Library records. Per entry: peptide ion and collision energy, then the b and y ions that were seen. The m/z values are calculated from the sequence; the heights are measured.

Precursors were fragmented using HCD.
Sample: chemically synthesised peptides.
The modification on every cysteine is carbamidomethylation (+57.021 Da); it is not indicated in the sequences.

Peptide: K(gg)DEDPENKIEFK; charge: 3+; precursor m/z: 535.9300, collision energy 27
BEGIN PEAKS
(147.113, 40) [y1]
(294.181, 170) [y2]
(358.172, 50) [b2]
(389.727, 80) [y6²⁺]
(423.224, 20) [y3]
(487.215, 20) [b3]
(502.774, 999) [y8²⁺]
(560.288, 30) [y9²⁺]
(592.283, 10) [b9²⁺]
(602.242, 350) [b4]
(624.809, 60) [y10²⁺]
(656.804, 80) [b10²⁺]
(664.403, 20) [y5]
(682.322, 100) [y11²⁺]
(699.294, 10) [b5]
(730.339, 10) [b11²⁺]
(778.446, 80) [y6]
(828.337, 40) [b6]
(907.488, 20) [y7]
(942.380, 20) [b7]
(1004.541, 20) [y8]
END PEAKS

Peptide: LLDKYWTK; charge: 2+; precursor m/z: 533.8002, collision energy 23
BEGIN PEAKS
(147.113, 281) [y1]
(227.175, 359) [b2]
(248.160, 67) [y2]
(342.202, 101) [b3]
(420.716, 213) [y6²⁺]
(434.240, 56) [y3]
(597.303, 191) [y4]
(633.361, 79) [b5]
(725.398, 135) [y5]
(819.440, 393) [b6]
(840.425, 999) [y6]
(920.488, 225) [b7]
(953.509, 213) [y7]
END PEAKS

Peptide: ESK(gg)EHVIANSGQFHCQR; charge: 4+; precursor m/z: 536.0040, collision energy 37
BEGIN PEAKS
(175.119, 190) [y1]
(217.082, 20) [b2]
(300.637, 260) [y4²⁺]
(303.178, 200) [y2]
(374.171, 150) [y5²⁺]
(438.201, 90) [y6²⁺]
(459.220, 20) [b3]
(463.208, 819) [y3]
(466.711, 180) [y7²⁺]
(510.227, 410) [y8²⁺]
(518.585, 50) [y13³⁺]
(567.249, 340) [y9²⁺]
(588.262, 20) [b4]
(600.267, 999) [y4]
(602.767, 709) [y10²⁺]
(642.311, 50) [y15³⁺]
(659.309, 330) [y11²⁺]
(708.844, 90) [y12²⁺]
(725.321, 90) [b5]
(747.336, 709) [y5]
(777.373, 40) [y13²⁺]
(824.390, 50) [b6]
(875.394, 190) [y6]
(932.416, 290) [y7]
(1019.448, 250) [y8]
(1133.490, 170) [y9]
(1204.528, 150) [y10]
(1317.612, 50) [y11]
END PEAKS

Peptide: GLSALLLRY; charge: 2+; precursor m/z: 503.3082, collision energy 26
BEGIN PEAKS
(171.113, 589) [b2]
(182.081, 160) [y1]
(258.145, 280) [b3]
(329.182, 250) [b4]
(338.182, 280) [y2]
(339.221, 120) [y5²⁺]
(374.739, 10) [y6²⁺]
(412.771, 80) [b8²⁺]
(418.255, 120) [y7²⁺]
(442.266, 240) [b5]
(451.266, 699) [y3]
(555.350, 100) [b6]
(564.350, 999) [y4]
(668.434, 20) [b7]
(677.434, 719) [y5]
(748.472, 310) [y6]
(824.535, 110) [b8]
(835.504, 899) [y7]
END PEAKS

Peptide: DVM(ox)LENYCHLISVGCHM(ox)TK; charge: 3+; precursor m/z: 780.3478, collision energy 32
BEGIN PEAKS
(147.113, 61) [y1]
(215.103, 605) [b2]
(248.160, 45) [y2]
(362.138, 999) [b3]
(375.157, 45) [y6²⁺]
(395.196, 166) [y3]
(475.222, 91) [b4]
(532.255, 136) [y4]
(649.821, 121) [y11²⁺]
(729.836, 136) [y12²⁺]
(749.307, 545) [y6]
(811.368, 182) [y13²⁺]
(848.375, 227) [y7]
(868.389, 409) [y14²⁺]
(932.911, 605) [y15²⁺]
(935.407, 893) [y8]
(989.453, 605) [y16²⁺]
(1048.491, 575) [y9]
(1062.970, 242) [y17²⁺]
(1161.575, 227) [y10]
(1298.634, 166) [y11]
(1458.665, 121) [y12]
END PEAKS

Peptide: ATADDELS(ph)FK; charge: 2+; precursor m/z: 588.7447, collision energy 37
BEGIN PEAKS
(147.113, 559) [y1]
(173.092, 999) [b2]
(294.181, 350) [y2]
(461.180, 180) [y3]
(574.264, 90) [y4]
(818.333, 170) [y6]
(933.360, 200) [y7]
(1004.397, 170) [y8]
END PEAKS